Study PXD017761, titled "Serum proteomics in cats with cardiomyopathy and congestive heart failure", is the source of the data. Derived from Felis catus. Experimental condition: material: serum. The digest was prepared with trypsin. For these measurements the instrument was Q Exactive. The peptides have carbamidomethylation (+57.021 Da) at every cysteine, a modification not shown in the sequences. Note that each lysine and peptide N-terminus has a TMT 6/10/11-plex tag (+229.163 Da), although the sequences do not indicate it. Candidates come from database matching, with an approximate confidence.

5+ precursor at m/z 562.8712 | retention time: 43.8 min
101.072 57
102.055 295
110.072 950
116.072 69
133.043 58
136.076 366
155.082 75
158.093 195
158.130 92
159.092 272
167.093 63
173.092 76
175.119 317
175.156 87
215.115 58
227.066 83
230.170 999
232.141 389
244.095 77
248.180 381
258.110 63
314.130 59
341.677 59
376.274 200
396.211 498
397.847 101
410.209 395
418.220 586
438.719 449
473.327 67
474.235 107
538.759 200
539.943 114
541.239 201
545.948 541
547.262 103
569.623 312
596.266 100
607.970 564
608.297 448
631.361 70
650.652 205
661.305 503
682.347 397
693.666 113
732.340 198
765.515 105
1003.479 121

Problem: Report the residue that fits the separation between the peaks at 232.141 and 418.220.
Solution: A gap of 186.079 fits tryptophan (W), residue mass 186.079.

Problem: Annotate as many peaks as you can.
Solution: cleaved tag at 230.170; Imm-H at 110.072; y3 at 418.220; b14^3+ at 607.970; b12^3+ at 545.948; y5 at 661.305; b7^2+ at 438.719; b4-17 at 608.297; b5 at 682.347; b6^2+ at 410.209; y2 at 232.141; y1 at 175.119; b13^3+ at 569.623; Imm-E at 102.055; Imm-W at 159.092; b15^3+ at 650.652; b9^2+ at 538.759; y6 at 732.340; y1-17 at 158.093; b16^3+ at 693.666; b8^2+ at 474.235; y4 at 547.262; b10^3+ at 397.847; b10^2+ at 596.266; int(DQ) at 244.095; int(DSKA) at 631.361; int(QE) at 258.110; b5^2+ at 341.677; y2-17 at 215.115; Imm-Q at 101.072

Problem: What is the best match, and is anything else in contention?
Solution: HGNSGHGAEDSKADQEANEWGR
Match probability: 0.99
Alternative assignments: none

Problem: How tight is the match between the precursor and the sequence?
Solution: Since the calculated m/z is 562.8707, the error works out to +0.9 ppm.